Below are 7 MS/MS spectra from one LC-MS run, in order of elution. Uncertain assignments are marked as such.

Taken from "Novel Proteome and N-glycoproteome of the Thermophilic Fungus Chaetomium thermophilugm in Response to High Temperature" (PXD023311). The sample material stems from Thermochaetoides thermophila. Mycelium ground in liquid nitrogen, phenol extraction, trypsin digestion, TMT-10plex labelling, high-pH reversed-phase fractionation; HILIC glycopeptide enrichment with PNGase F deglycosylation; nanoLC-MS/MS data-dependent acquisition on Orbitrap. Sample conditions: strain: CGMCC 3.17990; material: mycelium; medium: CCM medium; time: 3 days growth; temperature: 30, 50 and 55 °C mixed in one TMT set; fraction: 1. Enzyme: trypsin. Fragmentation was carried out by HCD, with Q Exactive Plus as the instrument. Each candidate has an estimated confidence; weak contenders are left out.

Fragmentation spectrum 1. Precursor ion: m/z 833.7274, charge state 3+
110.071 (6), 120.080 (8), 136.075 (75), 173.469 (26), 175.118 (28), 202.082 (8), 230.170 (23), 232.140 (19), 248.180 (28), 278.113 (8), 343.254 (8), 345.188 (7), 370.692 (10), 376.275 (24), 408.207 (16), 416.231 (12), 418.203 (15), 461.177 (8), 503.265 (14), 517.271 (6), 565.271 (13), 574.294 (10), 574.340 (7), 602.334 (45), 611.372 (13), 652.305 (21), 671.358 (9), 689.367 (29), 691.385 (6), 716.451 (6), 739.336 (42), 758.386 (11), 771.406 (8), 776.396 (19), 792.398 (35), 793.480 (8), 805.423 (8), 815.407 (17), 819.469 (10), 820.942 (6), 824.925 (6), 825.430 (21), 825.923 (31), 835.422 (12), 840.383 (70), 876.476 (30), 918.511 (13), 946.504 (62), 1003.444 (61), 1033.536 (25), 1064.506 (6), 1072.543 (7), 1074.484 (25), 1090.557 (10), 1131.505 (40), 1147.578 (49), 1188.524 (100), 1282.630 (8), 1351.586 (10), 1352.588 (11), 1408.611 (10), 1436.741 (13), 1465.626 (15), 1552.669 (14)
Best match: [+229.1629]-ADSVSSGISGGYGGAYTSSFGADR with an M+1 precursor - 99%
Elemental formula: C103[13C]4H161N28[15N]O40 | Taxon: Chaetomium thermophilum
Interpreted peaks: 1188.524 (y12), 136.075 (Y immonium), 840.383 (y8), 946.504 (b8), 1003.444 (y9), 1147.578 (b11), 602.334 (b4), 739.336 (y7), 1131.505 (y11), 689.367 (b5), 175.118 (y1), 1033.536 (b9), 1074.484 (y10), 230.170 (cleaved tag), 652.305 (y6), 776.396 (b6), 815.407 (b7-H2O), 418.203 (y4), 1465.626 (y15), 503.265 (b3), 1552.669 (y16), 565.271 (y5), 918.511 (a8), 416.231 (b2), 758.386 (b6-H2O), 1352.588 (y13 13C), 1408.611 (y14), 1090.557 (b10), 1351.586 (y13), 671.358 (b5-H2O), 120.080 (F immonium), 202.082 (internal-SGG), 278.113 (internal-GGY), 1072.543 (b10-H2O), 574.340 (a4)

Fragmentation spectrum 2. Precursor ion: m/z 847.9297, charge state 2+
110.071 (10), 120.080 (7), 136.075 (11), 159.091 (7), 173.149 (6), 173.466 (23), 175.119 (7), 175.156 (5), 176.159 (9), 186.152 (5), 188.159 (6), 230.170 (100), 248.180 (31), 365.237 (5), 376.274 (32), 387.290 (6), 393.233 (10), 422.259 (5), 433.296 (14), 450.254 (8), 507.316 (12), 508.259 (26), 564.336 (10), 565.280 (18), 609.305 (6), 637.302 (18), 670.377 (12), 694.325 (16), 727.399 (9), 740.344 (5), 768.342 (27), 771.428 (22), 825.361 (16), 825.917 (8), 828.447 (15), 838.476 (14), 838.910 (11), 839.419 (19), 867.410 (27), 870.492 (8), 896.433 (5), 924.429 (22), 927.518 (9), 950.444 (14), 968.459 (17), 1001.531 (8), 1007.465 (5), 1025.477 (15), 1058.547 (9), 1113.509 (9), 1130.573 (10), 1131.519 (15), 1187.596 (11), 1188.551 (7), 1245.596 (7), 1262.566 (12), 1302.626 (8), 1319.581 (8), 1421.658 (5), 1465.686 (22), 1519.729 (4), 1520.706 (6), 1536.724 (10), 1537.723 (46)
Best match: [+229.1629]-YDEMVTYM[+57.0215]K[+229.1629] - 60% / [+229.1629]-YDE[+57.0215]MVTYMK[+229.1629] - 5% / [+229.1629]-YD[+57.0215]EMVTYMK[+229.1629] - 5%
The doubt is over which residue is modified.
Interpreted peaks (first sequence): 230.170 (cleaved tag), 376.274 (y1), 768.342 (b4), 867.410 (b5), 508.259 (b2), 839.419 (precursor-NH3(2+)), 637.302 (b3), 968.459 (b6), 828.447 (y4), 1131.519 (b7), 950.444 (b6-H2O), 1187.596 (y7), 136.075 (Y immonium), 564.336 (y2), 393.233 (b1), 727.399 (y3), 1058.547 (y6), 927.518 (y5), 1113.509 (b7-H2O), 1302.626 (y8), 1319.581 (b8), 609.305 (a3), 365.237 (a1), 740.344 (a4)

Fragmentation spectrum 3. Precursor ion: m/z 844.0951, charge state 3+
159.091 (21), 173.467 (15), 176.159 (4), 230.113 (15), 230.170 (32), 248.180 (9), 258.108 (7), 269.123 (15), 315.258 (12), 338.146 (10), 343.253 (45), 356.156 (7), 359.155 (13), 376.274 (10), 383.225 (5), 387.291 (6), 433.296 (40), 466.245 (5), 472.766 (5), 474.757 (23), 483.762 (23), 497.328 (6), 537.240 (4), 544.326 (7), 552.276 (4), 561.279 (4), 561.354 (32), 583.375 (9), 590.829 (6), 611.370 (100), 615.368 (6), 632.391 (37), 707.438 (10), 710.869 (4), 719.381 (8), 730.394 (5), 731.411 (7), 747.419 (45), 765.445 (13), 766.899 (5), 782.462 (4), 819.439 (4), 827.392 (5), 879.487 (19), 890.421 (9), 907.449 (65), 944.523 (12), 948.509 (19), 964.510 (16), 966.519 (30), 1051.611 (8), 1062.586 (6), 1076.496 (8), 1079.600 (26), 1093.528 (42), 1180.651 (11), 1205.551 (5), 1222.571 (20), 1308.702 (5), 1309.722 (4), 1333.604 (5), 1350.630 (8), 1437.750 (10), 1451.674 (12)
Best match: no confident match

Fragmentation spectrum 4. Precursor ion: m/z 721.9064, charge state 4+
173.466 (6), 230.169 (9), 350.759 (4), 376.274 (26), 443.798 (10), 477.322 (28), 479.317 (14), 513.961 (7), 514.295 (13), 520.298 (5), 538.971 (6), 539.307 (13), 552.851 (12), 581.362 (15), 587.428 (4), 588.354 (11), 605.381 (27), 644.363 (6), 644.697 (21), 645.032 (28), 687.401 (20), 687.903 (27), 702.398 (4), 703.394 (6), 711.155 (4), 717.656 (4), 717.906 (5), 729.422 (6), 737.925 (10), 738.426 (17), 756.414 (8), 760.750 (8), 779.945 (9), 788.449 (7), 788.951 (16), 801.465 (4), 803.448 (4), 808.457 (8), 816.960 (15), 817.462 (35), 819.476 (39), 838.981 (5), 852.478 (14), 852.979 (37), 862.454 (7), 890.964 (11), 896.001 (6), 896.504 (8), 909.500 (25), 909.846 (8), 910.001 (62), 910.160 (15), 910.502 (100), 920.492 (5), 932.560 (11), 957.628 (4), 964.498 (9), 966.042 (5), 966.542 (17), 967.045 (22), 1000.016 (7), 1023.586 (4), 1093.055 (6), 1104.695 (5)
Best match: [+229.1629]-K[+229.1629]IWAFGPDTTGANLLVDQTK[+229.1629] plus a sodium ion in place of a proton (+21.982 Da), site not determined - 90%
Taxon: Chaetomium thermophilum
Interpreted peaks: 477.322 (y2), 605.381 (y3), 687.903 (b8(2+) 13C), 376.274 (y1), 909.500 (b13(2+)), 687.401 (b8(2+)), 738.426 (b9(2+) 13C), 816.960 (b11(2+)), 581.362 (b6(2+)), 852.478 (b12(2+)), 479.317 (b4(2+)), 552.851 (b5(2+)), 588.354 (y3-NH3), 890.964 (y15(2+)), 443.798 (b3(2+)), 737.925 (b9(2+)), 230.169 (cleaved tag), 964.498 (y16(2+)), 756.414 (y12(2+)), 862.454 (y14(2+)), 1000.016 (y17(2+)), 788.449 (b10(2+)), 1093.055 (y18(2+)), 966.042 (b14(2+)), 717.906 (precursor-NH3(4+) 13C), 1104.695 (b5), 350.759 (b2(2+)), 957.628 (b4), 717.656 (precursor-NH3(4+)), 587.428 (b1)

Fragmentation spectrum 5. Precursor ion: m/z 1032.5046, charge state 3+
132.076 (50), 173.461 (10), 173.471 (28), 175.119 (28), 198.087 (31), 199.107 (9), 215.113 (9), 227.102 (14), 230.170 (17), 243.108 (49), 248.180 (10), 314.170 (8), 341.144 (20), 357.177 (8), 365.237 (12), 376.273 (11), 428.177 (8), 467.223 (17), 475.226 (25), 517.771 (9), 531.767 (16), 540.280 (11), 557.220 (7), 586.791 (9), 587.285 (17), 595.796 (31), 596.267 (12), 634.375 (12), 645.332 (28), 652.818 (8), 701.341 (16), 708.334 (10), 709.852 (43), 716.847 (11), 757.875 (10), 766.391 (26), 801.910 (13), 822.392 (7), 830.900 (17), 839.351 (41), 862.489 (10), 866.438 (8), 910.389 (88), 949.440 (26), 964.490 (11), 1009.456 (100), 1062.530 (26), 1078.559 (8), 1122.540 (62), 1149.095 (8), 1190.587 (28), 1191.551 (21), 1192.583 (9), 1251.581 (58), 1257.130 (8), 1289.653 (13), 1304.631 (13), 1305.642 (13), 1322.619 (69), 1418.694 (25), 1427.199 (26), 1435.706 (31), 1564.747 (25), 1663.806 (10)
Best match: [+229.1629]-GQPE[+57.0215]NSEYIQVELAEIVANEEYER - 35% / [+229.1629]-GQPENSE[+57.0215]YIQVELAEIVANEEYER - 35%
The doubt is over which residue is modified.
Interpreted peaks (first sequence): 1009.456 (y8), 910.389 (y7), 1322.619 (y11), 1122.540 (y9), 1251.581 (y10), 839.351 (y6), 1435.706 (y12), 175.119 (y1), 1564.747 (y13), 1191.551 (b8), 230.170 (cleaved tag), 467.223 (y3), 1305.642 (b9 13C), 1304.631 (b9), 596.267 (y4), 1663.806 (y14), 357.177 (internal-QVE), 314.170 (internal-ELA)

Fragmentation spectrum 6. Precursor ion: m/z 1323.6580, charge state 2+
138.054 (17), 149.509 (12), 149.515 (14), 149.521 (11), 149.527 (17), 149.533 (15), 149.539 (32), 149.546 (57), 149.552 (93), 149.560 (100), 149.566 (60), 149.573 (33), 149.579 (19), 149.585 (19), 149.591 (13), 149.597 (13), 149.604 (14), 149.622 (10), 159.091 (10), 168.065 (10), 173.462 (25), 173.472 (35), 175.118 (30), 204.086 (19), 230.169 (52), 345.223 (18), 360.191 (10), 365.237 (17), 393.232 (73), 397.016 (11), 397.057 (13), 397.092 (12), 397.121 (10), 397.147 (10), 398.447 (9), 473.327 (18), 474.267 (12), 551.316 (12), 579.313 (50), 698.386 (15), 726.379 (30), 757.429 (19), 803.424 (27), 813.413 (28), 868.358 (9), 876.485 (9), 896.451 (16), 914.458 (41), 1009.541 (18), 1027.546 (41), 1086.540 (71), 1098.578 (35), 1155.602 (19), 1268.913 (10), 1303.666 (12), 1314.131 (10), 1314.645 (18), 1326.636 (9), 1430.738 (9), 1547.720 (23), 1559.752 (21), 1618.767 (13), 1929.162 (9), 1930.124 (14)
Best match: [+229.1629]-YWFSTLAGFQEPGESIEEAVR with an M+1 precursor - 99%
Elemental formula: C119[13C]4H178N27[15N]O37 | Taxon: Chaetomium thermophilum
Interpreted peaks: 393.232 (b1), 1086.540 (y10), 230.169 (cleaved tag), 579.313 (b2), 914.458 (b5), 1027.546 (b6), 1098.578 (b7), 726.379 (b3), 175.118 (y1), 813.413 (b4), 803.424 (y7), 1547.720 (y14), 1155.602 (b8), 345.223 (y3), 1009.541 (b6-H2O), 1314.645 (precursor-NH3(2+)), 365.237 (a1), 896.451 (b5-H2O), 698.386 (a3), 1618.767 (y15), 474.267 (y4), 551.316 (a2), 159.091 (W immonium), 1430.738 (b10)

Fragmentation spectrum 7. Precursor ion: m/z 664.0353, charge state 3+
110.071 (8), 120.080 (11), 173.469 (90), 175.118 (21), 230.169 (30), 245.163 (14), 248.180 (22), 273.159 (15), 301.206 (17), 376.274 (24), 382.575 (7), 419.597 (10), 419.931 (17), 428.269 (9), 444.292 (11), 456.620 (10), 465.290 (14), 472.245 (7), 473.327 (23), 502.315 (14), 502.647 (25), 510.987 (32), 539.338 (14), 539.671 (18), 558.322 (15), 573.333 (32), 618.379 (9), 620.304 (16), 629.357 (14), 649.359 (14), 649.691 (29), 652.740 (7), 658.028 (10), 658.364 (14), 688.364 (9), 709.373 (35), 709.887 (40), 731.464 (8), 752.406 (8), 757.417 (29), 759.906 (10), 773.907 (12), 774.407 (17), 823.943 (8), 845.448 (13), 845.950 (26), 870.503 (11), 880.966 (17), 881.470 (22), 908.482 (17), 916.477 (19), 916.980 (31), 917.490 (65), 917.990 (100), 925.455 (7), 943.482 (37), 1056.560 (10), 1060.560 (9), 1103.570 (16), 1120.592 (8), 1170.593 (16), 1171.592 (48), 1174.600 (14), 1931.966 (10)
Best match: [+229.1629]-AWAAQIPTLVDEVLGR + a sodium ion in place of a proton (+21.982 Da) (site open) - 90%
Taxon: Chaetomium thermophilum
Interpreted peaks: 573.333 (y5), 230.169 (cleaved tag), 757.417 (b5), 175.118 (y1), 301.206 (b1), 1103.570 (y10-NH3), 558.322 (b3), 629.357 (b4), 658.364 (precursor-NH3(3+)), 845.448 (y15(2+)), 444.292 (y4), 870.503 (b6), 658.028 (precursor-H2O(3+)), 1120.592 (y10), 752.406 (y14(2+))